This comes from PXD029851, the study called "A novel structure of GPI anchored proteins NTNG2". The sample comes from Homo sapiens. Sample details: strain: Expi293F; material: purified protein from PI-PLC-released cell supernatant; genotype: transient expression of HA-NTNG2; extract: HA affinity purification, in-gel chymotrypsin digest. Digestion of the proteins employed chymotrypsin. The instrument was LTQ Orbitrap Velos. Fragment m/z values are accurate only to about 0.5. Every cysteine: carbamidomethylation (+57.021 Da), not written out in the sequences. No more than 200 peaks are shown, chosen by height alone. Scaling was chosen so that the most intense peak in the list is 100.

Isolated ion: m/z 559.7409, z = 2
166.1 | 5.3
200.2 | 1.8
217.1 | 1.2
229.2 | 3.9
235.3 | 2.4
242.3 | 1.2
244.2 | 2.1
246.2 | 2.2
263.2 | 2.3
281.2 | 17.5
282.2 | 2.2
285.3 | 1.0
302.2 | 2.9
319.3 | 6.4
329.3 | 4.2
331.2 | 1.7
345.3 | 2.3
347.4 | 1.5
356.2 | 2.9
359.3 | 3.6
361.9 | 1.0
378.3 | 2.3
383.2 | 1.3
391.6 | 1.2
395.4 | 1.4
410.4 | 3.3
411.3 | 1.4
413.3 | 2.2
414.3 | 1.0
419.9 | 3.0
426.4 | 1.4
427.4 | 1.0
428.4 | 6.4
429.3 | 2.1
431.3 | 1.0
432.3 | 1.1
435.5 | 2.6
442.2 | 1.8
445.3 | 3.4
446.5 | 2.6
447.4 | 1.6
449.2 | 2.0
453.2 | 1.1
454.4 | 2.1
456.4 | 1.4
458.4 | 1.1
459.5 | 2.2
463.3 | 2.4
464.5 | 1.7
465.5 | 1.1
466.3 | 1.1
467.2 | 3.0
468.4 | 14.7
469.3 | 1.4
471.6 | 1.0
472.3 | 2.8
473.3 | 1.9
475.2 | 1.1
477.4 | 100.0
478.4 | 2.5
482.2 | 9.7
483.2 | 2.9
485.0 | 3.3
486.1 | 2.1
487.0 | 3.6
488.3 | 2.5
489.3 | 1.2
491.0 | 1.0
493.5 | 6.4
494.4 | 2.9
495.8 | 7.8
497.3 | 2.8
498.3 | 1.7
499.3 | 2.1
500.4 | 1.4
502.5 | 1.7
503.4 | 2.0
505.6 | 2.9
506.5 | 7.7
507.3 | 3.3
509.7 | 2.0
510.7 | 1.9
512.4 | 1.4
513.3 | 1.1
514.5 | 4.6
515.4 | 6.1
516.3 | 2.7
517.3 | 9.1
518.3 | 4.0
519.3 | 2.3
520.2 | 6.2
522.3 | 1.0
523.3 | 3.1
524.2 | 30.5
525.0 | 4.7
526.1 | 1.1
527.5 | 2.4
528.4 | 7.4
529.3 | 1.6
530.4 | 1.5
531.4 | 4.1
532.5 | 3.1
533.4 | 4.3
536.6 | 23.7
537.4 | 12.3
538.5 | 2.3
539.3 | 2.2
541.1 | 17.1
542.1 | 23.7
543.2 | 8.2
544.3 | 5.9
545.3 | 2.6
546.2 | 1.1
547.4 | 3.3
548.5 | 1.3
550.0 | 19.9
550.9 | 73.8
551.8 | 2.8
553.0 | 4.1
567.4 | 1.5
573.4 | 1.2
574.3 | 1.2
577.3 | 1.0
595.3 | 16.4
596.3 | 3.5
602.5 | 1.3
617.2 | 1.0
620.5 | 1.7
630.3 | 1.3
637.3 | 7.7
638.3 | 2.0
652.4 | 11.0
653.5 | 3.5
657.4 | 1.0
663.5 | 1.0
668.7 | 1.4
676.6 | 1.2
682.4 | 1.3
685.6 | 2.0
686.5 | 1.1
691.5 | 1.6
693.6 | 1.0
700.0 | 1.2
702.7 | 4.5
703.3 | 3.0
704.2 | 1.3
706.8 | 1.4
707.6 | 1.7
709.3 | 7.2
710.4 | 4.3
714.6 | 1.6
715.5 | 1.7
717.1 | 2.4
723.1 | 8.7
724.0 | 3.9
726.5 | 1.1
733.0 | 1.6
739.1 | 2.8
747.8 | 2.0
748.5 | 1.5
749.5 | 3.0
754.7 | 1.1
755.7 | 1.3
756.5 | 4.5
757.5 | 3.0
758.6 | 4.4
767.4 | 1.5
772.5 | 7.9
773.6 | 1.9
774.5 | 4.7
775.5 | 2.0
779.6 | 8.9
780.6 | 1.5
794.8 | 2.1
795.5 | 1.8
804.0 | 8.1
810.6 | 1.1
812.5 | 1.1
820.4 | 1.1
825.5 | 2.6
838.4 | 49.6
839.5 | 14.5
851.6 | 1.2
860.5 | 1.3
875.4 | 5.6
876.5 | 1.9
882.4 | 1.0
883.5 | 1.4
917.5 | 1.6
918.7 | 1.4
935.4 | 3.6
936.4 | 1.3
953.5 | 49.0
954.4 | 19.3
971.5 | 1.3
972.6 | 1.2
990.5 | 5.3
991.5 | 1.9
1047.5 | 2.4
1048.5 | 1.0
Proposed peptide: AGDTHLGGEDF [near certain]
Molecular formula: C47H67N13O19; Share of listed intensity explained: 48%; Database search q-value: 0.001; Measured neutral mass: 1117.467 Da; Stretches of unproven order: none
Annotated peaks: 477.4 -> b10^2+; 550.9 -> precursor-18^2+; 838.4 -> b9; 953.5 -> b10; 524.2 -> y5; 954.4 -> b10 iso1; 281.2 -> y2; 595.3 -> b6; 468.4 -> b10-18^2+; 839.5 -> b9 iso1; 652.4 -> b7; 482.2 -> b5; 637.3 -> y6; 709.3 -> b8; 875.4 -> y8; 990.5 -> y9; 166.1 -> y1; 525.0 -> y5 iso1; 710.4 -> b8 iso1; 596.3 -> b6 iso1; 653.5 -> b7 iso1; 467.2 -> y4; 483.2 -> b5 iso1; 1047.5 -> y10; 263.2 -> y2-18; 345.3 -> b4; 244.2 -> b3; 638.3 -> y6 iso1; 876.5 -> y8 iso1; 991.5 -> y9 iso1; 1048.5 -> y10 iso1